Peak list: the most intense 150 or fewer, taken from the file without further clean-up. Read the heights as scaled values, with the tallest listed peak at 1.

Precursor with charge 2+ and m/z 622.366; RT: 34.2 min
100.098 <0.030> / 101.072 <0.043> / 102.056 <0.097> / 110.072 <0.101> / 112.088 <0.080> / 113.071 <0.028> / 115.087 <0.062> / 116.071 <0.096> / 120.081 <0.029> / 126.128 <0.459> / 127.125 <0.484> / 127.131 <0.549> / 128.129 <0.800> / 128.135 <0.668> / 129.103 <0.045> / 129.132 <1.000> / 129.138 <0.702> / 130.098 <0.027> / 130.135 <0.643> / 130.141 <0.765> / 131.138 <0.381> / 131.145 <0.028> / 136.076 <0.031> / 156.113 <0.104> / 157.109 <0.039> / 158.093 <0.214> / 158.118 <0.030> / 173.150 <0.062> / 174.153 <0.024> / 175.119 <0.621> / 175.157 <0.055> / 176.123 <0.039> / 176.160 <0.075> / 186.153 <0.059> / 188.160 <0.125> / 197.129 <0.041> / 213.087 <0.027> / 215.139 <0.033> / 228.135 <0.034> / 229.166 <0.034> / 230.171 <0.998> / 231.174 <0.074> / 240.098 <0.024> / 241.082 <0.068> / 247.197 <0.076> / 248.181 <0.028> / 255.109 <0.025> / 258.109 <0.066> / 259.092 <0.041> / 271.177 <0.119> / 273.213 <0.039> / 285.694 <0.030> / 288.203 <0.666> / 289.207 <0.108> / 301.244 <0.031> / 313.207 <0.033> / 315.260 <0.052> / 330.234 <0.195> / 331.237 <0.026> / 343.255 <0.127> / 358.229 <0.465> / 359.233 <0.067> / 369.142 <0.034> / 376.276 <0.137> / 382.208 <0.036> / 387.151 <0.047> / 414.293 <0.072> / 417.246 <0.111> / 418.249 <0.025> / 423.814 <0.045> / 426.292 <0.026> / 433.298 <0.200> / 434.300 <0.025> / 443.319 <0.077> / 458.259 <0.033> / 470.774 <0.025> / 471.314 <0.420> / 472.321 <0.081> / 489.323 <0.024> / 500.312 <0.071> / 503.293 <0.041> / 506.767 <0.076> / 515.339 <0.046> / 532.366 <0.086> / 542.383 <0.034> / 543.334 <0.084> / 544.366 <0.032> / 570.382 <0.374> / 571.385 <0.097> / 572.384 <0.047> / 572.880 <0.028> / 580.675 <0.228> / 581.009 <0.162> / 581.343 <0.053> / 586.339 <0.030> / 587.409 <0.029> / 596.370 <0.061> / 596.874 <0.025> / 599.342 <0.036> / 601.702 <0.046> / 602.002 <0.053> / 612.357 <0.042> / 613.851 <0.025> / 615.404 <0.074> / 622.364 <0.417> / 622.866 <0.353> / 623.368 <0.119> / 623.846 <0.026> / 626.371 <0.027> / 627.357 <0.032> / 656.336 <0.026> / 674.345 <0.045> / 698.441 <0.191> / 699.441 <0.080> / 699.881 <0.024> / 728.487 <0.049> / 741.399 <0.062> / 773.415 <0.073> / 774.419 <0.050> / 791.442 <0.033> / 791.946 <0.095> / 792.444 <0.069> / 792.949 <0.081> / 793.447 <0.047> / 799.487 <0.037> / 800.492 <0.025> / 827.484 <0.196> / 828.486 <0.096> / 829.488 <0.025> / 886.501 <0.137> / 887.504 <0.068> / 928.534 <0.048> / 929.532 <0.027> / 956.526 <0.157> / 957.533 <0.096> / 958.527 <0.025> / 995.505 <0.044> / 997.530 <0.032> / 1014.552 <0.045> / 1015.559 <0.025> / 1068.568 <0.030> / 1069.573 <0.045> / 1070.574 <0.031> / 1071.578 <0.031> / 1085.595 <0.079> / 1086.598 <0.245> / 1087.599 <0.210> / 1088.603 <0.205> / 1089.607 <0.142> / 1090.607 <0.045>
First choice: (+229.16)-QLVQEELR
Chance of being right: 0.99
PTMs: a TMT 6/10/11-plex tag on the N-terminus; Monoisotopic mass: 1242.7135 Da; Matched intensity: 73%; Protein match: Serine/threonine-protein kinase MRCK beta (Cdc42bpb, Q7TT50); Residues whose order the peaks leave open: none
Fragment ions: 175.119 -> y(1)+; 288.203 -> y(2)+; 417.246 -> y(3)+; 674.345 -> y(5)+; 773.415 -> y(6)+; 886.501 -> y(7)+; 358.229 -> b(1)+; 471.314 -> b(2)+; 570.382 -> b(3)+; 698.441 -> b(4)+; 827.484 -> b(5)+; 956.526 -> b(6)+; 157.109 -> y(1)-H2O+; 158.093 -> y(1)-NH3+; 271.177 -> y(2)-NH3+; 656.336 -> y(5)-H2O+; 330.234 -> a(1)+; 443.319 -> a(2)+; 542.383 -> a(3)+; 799.487 -> a(5)+; 928.534 -> a(6)+; 613.851 -> prec-NH3++; 622.364 -> prec++; 228.135 -> internal VQ; 240.098 -> internal QE-H2O; 241.082 -> internal EE-H2O; 258.109 -> internal QE; 259.092 -> internal EE; 369.142 -> internal QEE-H2O; 387.151 -> internal QEE; 101.072 -> immonium Q; 102.056 -> immonium E; 112.088 -> immonium R-NH3; 230.171 -> cleaved tag; 126.128 -> reporter; 127.125 -> reporter; 127.131 -> reporter; 128.129 -> reporter; 128.135 -> reporter; 129.132 -> reporter; 129.138 -> reporter; 130.135 -> reporter; 130.141 -> reporter; 131.138 -> reporter; 131.145 -> reporter; 176.123 -> y(1)+ M+1; 231.174 -> cleaved tag M+1; 289.207 -> y(2)+ M+1; 331.237 -> a(1)+ M+1; 359.233 -> b(1)+ M+1; 418.249 -> y(3)+ M+1; 472.321 -> b(2)+ M+1; 571.385 -> b(3)+ M+1; 572.384 -> b(3)+ M+2; 622.866 -> prec++ M+1; 623.368 -> prec++ M+2; 699.441 -> b(4)+ M+1; 774.419 -> y(6)+ M+1; 800.492 -> a(5)+ M+1; 828.486 -> b(5)+ M+1; 829.488 -> b(5)+ M+2; 887.504 -> y(7)+ M+1; 929.532 -> a(6)+ M+1; 957.533 -> b(6)+ M+1

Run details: The specimen is from Mus musculus. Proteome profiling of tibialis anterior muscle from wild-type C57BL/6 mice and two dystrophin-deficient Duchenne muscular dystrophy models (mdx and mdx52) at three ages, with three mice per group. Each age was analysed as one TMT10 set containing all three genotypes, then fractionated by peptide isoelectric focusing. Sample details: strain: C57BL/6 background; material: tibialis anterior muscle; health: mixed: healthy and Duchenne muscular dystrophy models; multiplexed genotypes: wild type, mdx, mdx52 (3 mice each); fraction: IEF fraction 49. The protease used was trypsin. Measured on Q Exactive (HCD).